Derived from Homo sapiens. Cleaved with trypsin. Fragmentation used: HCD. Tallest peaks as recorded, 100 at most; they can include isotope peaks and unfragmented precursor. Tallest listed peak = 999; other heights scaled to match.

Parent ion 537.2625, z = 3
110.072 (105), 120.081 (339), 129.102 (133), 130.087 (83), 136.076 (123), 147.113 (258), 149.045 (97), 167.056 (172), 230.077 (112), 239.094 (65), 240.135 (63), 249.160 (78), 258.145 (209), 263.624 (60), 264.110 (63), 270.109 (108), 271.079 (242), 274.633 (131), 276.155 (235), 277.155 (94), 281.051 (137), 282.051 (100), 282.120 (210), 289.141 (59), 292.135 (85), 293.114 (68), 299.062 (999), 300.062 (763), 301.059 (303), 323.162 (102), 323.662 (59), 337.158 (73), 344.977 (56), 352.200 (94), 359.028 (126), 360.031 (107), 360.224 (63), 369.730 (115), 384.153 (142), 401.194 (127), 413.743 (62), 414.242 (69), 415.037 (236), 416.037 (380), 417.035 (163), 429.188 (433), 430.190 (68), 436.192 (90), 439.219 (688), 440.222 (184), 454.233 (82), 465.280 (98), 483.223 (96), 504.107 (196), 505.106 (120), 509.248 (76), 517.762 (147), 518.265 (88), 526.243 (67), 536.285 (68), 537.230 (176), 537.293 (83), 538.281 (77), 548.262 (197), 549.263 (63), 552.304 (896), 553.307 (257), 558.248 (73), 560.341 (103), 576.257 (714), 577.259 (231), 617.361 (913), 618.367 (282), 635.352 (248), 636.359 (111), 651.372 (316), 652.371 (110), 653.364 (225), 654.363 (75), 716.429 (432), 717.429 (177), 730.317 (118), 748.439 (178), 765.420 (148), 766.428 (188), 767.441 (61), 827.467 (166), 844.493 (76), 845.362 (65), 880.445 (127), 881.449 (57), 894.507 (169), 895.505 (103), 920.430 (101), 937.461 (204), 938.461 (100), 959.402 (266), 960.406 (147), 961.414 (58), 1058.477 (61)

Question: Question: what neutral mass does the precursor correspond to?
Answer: 1608.766 Da, calculated as (m/z − 1.00728) × 3.

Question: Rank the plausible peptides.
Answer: GSHFFPGN(deam)NVIYEK (95%)

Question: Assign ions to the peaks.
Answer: 147.113 = y_1+; 276.155 = y_2+; 439.219 = y_3+; 552.304 = y_4+; 651.372 = y_5+; 765.420 = y_6+; 880.445 = y_7+; 937.461 = y_8+; 517.762 = y_9++; 282.120 = b_3+; 429.188 = b_4+; 576.257 = b_5+; 337.158 = b_6++; 845.362 = b_8+; 959.402 = b_9+; 1058.477 = b_10+; 129.102 = y_1-H2O+; 130.087 = y_1-NH3+; 258.145 = y_2-H2O+; 920.430 = y_8-NH3+; 509.248 = y_9-NH3++; 264.110 = b_3-H2O+; 558.248 = b_5-H2O+; 401.194 = a_4+; 548.262 = a_5+; 230.077 = internal N(deam)N; 249.160 = internal IY-CO; 270.109 = internal PGN(deam); 277.155 = internal IY; 293.114 = internal YE; 384.153 = internal PGN(deam)N; 483.223 = internal PGN(deam)NV; 110.072 = H immonium; 120.081 = F immonium; 136.076 = Y immonium; 430.190 = b_4+ iso1; 440.222 = y_3+ iso1; 518.265 = y_9++ iso1; 549.263 = a_5+ iso1; 553.307 = y_4+ iso1; 577.259 = b_5+ iso1; 652.371 = y_5+ iso1; 881.449 = y_7+ iso1; 938.461 = y_8+ iso1; 960.406 = b_9+ iso1; 961.414 = b_9+ iso2

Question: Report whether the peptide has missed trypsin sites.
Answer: There are none.

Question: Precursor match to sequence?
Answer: A theoretical m/z of 537.2597 puts the error at +5.2 ppm.

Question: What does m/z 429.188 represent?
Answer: The peak at m/z 429.188 is the ion b_4+, which here means the first 4 residues (GSHF), charge 1+.